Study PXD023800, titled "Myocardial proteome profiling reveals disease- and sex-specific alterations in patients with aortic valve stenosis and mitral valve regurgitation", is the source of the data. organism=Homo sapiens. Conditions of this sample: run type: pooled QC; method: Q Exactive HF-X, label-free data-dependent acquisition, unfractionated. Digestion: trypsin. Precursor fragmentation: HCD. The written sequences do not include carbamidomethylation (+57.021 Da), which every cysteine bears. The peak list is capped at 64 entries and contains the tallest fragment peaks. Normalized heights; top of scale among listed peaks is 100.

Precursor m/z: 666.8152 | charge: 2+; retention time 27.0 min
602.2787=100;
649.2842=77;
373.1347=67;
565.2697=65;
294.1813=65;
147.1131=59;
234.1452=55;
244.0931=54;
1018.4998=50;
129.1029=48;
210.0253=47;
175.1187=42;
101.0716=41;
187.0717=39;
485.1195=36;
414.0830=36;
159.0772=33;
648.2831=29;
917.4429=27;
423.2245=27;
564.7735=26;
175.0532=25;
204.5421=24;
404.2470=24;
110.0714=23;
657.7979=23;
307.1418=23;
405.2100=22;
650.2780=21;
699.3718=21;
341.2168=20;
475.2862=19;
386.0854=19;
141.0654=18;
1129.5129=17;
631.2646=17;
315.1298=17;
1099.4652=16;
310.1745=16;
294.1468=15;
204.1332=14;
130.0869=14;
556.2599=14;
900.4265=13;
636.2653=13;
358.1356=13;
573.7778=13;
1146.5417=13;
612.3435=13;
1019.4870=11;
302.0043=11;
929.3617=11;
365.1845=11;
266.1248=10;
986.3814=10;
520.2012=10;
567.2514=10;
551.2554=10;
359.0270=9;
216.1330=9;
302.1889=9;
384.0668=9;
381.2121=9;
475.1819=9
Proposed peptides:
#1 GEQTW[Dioxidation]SHAGISK - strong
Mods: dioxidation on W5; Theoretical neutral mass: 1331.6106 Da; Precursor mass error: +3.9 ppm; Cleavages seen: 10 of 11; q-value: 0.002; Taxon: Homo sapiens; Residues the ladder does not order: G1-E2
Labelled peaks:
imm(Q)	101.0716
imm(H)	110.0714
y1-H2O	129.1029
y1-NH3	130.0869
y1	147.1131
a2	159.0772
b2	187.0717
y2-H2O	216.1330
y2	234.1452
internal HAG	266.1248
b3	315.1298
y4	404.2470
y5	475.2862
y10-H2O++	564.7735
y10-NH3++	565.2697
y10++	573.7778
y6	612.3435
precursor-H2O++	657.7979
y7	699.3718
y8-NH3	900.4265
y8	917.4429
b8	929.3617
b9	986.3814
y9	1018.4998
b10	1099.4652
y10-NH3	1129.5129
y10	1146.5417